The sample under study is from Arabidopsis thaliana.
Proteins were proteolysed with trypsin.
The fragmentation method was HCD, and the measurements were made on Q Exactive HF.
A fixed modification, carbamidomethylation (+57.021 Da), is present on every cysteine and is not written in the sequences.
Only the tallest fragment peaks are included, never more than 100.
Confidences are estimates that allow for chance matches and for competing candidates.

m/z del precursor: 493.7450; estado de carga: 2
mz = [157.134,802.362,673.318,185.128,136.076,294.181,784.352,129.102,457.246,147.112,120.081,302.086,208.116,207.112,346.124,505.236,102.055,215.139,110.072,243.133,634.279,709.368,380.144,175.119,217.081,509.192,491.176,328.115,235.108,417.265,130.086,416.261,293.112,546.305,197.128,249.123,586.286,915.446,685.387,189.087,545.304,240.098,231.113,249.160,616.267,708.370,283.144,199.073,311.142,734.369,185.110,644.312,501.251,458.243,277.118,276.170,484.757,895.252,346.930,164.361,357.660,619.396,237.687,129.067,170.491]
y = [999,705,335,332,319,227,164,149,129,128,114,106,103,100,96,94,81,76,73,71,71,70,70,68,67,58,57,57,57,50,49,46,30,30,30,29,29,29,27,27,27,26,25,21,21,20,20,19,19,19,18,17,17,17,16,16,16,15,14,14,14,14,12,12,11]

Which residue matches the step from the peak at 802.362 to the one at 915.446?
The gap comes to 113.084. The residue that fits is leucine or isoleucine (L/I), residue mass 113.084.

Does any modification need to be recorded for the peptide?
The answer is no.

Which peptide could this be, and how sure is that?
ALESEYFK [99%]

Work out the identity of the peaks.
imm. E (102.055), imm. F (120.081), y1-H2O (129.102), y1-NH3 (130.086), imm. Y (136.076), y1 (147.112), a2 (157.134), b2 (185.128), int ES-CO (189.087), int ES-H2O (199.073), int LE-CO (215.139), int ES (217.081), int LE (243.133), y2-H2O (276.170), int EY (293.112), y2 (294.181), int ESE-H2O (328.115), int ESE (346.124), int SEY (380.144), y3 (457.246), y4 (586.286), y5 (673.318), y6-H2O (784.352), y6 (802.362), y7 (915.446)